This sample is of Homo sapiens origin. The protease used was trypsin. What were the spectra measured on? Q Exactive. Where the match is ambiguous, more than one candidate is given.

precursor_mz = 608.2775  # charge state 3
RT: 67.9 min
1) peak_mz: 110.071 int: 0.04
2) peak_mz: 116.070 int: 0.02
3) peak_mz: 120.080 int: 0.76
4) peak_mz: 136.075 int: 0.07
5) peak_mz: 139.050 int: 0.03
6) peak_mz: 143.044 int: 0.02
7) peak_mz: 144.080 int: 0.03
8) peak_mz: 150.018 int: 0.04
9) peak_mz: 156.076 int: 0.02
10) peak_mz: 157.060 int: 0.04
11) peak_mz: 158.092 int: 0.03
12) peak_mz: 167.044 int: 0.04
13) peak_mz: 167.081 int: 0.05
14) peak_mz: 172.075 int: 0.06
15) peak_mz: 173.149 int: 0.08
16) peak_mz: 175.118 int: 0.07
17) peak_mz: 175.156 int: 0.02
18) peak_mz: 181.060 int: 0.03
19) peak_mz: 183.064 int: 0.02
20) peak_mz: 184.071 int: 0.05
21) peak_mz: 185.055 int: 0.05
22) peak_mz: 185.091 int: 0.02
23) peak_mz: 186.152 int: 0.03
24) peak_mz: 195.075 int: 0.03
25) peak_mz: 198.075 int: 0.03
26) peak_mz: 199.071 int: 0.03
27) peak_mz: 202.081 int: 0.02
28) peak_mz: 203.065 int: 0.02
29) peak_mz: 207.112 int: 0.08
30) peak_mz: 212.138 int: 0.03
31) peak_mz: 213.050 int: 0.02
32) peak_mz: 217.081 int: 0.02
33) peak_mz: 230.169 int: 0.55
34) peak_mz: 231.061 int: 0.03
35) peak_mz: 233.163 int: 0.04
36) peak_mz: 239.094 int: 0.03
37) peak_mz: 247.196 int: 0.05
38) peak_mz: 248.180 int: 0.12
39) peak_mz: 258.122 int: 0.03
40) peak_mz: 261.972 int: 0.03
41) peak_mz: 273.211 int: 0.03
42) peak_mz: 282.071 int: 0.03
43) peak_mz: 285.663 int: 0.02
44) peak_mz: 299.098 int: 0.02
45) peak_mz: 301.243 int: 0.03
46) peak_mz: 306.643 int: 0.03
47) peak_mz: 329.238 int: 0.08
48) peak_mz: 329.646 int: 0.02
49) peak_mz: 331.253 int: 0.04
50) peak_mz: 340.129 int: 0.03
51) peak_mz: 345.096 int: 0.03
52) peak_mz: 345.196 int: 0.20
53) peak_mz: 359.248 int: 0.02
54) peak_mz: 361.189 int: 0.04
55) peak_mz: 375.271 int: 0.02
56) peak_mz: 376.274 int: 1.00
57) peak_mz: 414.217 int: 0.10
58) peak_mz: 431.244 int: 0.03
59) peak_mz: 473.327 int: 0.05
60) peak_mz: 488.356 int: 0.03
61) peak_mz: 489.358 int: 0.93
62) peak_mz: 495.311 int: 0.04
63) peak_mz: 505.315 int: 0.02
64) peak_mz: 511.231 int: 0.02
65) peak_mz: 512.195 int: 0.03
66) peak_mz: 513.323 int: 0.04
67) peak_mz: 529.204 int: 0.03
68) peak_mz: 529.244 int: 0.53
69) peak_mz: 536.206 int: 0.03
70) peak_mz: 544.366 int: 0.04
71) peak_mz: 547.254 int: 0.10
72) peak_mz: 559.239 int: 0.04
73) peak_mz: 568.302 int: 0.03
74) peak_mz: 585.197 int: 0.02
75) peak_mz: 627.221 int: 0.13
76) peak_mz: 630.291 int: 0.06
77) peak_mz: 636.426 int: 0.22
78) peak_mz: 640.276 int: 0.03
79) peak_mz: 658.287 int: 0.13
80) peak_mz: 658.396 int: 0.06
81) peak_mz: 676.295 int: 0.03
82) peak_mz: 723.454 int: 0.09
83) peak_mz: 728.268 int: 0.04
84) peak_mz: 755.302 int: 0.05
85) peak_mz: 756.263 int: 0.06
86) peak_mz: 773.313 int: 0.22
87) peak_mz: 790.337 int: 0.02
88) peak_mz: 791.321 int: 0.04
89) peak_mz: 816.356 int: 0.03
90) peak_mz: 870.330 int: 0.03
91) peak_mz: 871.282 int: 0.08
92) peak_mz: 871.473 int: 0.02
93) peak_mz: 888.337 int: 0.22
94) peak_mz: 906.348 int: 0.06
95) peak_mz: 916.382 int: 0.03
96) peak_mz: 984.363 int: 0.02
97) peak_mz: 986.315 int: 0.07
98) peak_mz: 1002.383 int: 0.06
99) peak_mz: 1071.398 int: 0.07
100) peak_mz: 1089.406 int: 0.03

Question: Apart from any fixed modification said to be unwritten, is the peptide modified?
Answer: Yes, namely a TMT 6/10/11-plex tag on the N-terminus, phosphorylation on S2 and a TMT 6/10/11-plex tag on K11.

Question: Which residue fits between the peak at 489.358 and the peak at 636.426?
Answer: A gap of 147.068 fits phenylalanine (F), residue mass 147.068.

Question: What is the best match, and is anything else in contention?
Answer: {"[TMT6plex]-DS[Phospho]DEDDNSFLK[TMT6plex]": "99%"}

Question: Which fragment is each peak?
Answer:
376.274,y1
489.358,y2
120.080,immonium F
230.169,cleaved tag
529.244,b3-H3PO4
636.426,y3
888.337,b6-H3PO4
773.313,b5-H3PO4
345.196,b1
627.221,b3
658.287,b4-H3PO4
414.217,b2-H3PO4
723.454,y4
871.282,b5
986.315,b6
756.263,b4
1002.383,b7-H3PO4
184.071,NS-H2O internal
728.268,a4
231.061,DD internal
512.195,b2
1089.406,b8-H3PO4
359.248,y1-NH3
203.065,DD-CO internal
202.081,NS internal